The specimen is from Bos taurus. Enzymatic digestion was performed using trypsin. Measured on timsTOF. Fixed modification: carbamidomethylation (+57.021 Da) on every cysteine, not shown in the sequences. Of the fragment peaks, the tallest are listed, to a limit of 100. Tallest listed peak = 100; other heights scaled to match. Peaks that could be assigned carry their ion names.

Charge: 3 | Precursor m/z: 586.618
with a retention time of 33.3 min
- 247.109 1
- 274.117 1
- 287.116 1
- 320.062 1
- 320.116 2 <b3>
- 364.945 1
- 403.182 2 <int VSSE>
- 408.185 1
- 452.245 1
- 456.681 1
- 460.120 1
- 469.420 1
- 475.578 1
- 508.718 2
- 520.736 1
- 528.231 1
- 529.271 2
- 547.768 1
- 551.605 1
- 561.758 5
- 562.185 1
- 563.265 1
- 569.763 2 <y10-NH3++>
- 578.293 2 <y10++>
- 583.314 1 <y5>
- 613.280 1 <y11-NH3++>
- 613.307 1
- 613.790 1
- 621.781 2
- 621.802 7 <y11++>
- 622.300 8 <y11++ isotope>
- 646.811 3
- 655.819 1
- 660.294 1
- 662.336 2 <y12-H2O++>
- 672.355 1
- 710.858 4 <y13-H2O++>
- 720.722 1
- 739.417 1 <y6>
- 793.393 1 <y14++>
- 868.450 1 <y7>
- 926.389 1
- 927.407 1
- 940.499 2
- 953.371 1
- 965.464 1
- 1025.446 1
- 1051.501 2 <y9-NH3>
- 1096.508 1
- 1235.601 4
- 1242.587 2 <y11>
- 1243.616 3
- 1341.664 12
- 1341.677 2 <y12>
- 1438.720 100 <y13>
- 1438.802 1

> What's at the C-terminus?
Lysine, i.e. K.

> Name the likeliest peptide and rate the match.
DGFPVSSEAERHELGK (firm, 99%)

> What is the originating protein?
Endoplasmic reticulum-Golgi intermediate compartment protein 3 (ERGIC3, Q5EAE0), residues 111 to 126.

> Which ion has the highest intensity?
The signal at m/z 1438.720 corresponds to y13, namely the last 13 residues (PVSSEAERHELGK), charge 1+.

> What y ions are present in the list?
y5, y6, y7, y10, y11, y12, y13 and y14.